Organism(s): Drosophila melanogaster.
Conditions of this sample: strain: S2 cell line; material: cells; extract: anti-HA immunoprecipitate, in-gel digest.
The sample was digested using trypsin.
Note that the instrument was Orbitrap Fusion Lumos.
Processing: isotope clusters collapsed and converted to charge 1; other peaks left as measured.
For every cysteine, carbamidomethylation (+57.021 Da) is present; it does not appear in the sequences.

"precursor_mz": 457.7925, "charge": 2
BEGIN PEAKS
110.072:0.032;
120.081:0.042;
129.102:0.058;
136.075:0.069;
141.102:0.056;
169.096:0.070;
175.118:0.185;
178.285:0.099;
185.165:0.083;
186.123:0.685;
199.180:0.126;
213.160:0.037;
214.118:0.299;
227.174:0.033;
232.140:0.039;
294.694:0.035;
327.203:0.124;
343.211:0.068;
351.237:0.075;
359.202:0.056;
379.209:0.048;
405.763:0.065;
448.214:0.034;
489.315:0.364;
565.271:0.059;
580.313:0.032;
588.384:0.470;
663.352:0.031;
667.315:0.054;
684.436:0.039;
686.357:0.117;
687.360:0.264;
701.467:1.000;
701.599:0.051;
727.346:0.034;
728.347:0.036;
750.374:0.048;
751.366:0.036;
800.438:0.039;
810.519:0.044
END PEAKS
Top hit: NVLVSVKR
Confidence in the match: 90%
Modified residues: none; Elemental formula: C40H75N13O11; Theoretical neutral mass: 913.5709 Da; Precursor error: -0.5 ppm; From protein: Ciz1 zinc finger protein, isoform A (Ciz1, Q9VT61); Residues: 890-897; Taxon: Drosophila melanogaster; Observed mass: 913.570 Da; Stretches of unproven order: N1-V2, S5-K7
Peak annotations:
* 701.467 = y6
* 186.123 = a2
* 588.384 = y5
* 489.315 = y4
* 214.118 = b2
* 175.118 = y1
* 327.203 = b3
* 185.165 = internal-VL-CO
* 351.237 = y6 2+
* 684.436 = y6-NH3
* 213.160 = internal-VL
* 294.694 = y5 2+